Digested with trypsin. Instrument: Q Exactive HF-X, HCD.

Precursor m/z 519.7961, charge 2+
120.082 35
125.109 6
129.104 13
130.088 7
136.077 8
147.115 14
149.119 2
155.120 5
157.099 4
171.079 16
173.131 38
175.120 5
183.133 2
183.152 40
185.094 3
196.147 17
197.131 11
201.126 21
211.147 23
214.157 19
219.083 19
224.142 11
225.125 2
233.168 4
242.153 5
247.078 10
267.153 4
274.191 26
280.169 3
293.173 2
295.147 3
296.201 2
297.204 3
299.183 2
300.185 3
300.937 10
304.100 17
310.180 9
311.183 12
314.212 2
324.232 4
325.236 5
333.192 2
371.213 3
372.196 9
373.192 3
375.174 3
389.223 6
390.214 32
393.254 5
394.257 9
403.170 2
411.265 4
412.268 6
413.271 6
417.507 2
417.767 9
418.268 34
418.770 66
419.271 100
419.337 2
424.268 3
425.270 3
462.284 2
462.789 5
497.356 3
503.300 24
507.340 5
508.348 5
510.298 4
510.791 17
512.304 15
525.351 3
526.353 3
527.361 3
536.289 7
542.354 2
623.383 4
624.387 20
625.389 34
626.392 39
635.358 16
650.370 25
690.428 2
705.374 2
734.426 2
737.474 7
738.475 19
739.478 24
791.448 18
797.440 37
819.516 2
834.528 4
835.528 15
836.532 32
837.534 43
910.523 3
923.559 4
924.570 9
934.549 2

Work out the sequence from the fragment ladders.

The precursor's neutral mass is 1037.578 Da, given m/z 519.7961 and charge 2+.

Beginning at water plus a proton (19.018), read the y ions from the C-terminus:
y1 175.120: +156.102 = R
y3 333.192: +158.072 = a mass that would fit A + S, or G + T
y4 390.214: +57.022 = G
y5 503.300: +113.086 = L/I
y6 650.370: +147.070 = F
y7 797.440: +147.070 = F
y8 910.523: +113.083 = L/I
Spacing between the final y ion and MH+: 128.06 = Q

The b ladder begins at 1.007 (a proton) and is read from the N-terminus:
b2 242.153: +241.146 = a mass that would fit L/I + Q
b3 389.223: +147.070 = F
b4 536.289: +147.066 = F

Together the steps give QLFFLG(158.072 Da)R, with each open stretch written as its mass. Read L as L or I.

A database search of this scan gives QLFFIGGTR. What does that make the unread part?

Gap 158.072 -> GT (158.069)
Its calculated mass is 1037.566 Da, and the precursor gives 1037.578.

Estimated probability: 99%
Fragment assignments: 120.082 imm(F), 175.120 y1, 214.157 a2, 224.142 b2-H2O, 225.125 b2-NH3, 242.153 b2, 333.192 y3, 371.213 b3-H2O, 372.196 b3-NH3, 389.223 b3, 390.214 y4, 503.300 y5, 510.791 precursor-H2O 2+, 536.289 b4, 650.370 y6, 797.440 y7, 910.523 y8
Probable second peptide in the scan: DMGVVFDVR, charge 2, m/z 519.26; its peaks: 247.078 b2, 274.191 y2, 304.100 b3, 403.170 b4, 635.358 y5, 734.426 y6, 791.448 y7